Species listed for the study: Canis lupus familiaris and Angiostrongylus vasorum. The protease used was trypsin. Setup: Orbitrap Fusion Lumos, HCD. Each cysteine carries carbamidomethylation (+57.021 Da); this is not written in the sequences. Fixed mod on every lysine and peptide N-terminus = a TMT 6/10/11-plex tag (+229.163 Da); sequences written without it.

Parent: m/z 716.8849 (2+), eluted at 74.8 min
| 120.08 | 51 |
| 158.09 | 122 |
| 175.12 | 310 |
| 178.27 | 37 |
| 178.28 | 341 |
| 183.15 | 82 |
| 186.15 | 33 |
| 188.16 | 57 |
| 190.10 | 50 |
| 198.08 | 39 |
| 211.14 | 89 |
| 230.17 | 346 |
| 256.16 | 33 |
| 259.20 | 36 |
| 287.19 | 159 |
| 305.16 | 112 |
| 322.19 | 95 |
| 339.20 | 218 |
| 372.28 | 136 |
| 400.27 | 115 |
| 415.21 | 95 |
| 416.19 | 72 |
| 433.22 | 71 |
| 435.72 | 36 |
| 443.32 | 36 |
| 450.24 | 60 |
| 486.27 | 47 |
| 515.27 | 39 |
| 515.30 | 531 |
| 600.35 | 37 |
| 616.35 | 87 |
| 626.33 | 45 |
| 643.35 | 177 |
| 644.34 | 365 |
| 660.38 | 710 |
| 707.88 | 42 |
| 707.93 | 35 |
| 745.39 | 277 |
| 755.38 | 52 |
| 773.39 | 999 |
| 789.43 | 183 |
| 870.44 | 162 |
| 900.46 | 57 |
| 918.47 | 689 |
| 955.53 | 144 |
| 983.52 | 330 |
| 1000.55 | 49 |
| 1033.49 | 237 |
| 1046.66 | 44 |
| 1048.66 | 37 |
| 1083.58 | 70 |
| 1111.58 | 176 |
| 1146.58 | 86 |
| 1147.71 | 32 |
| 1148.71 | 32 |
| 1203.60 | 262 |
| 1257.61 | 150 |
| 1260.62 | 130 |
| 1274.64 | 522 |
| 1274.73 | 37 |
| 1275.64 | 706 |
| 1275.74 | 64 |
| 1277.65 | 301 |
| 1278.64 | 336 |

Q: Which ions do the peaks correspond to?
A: {"y1": 175.12, "y2": 322.19, "y3": 450.24, "y5": 660.38, "y6": 789.43, "y7": 918.47, "y8": 1033.49, "y9": 1146.58, "b1": 287.19, "b2": 400.27, "b3": 515.30, "b4": 644.34, "b5": 773.39, "b6": 870.44, "b7": 983.52, "b8": 1111.58, "y1-NH3": 158.09, "y2-NH3": 305.16, "y3-NH3": 433.22, "y5-NH3": 643.35, "y7-H2O": 900.46, "b4-H2O": 626.33, "b5-H2O": 755.38, "a1": 259.20, "a2": 372.28, "a4": 616.35, "a5": 745.39, "a7": 955.53, "a8": 1083.58, "prec-H2O(2+)": 707.88, "internal PL-CO": 183.15, "internal PL": 211.14, "internal PLQ": 339.20, "internal PLQF": 486.27, "imm F": 120.08, "tag ion": 230.17}

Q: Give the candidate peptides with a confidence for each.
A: GIDEEPLQFR
Chance of being right: 0.99

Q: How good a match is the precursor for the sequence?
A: Compared with the calculated m/z (716.8853), the error amounts to -0.6 ppm.

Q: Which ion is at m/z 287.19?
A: The peak at m/z 287.19 is assigned to b1, which represents the first residue (G), charge 1+.

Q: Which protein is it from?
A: Fibronectin (FN1, Q28275, Canis lupus), residues 1974 to 1983 (shared; other genes: 2).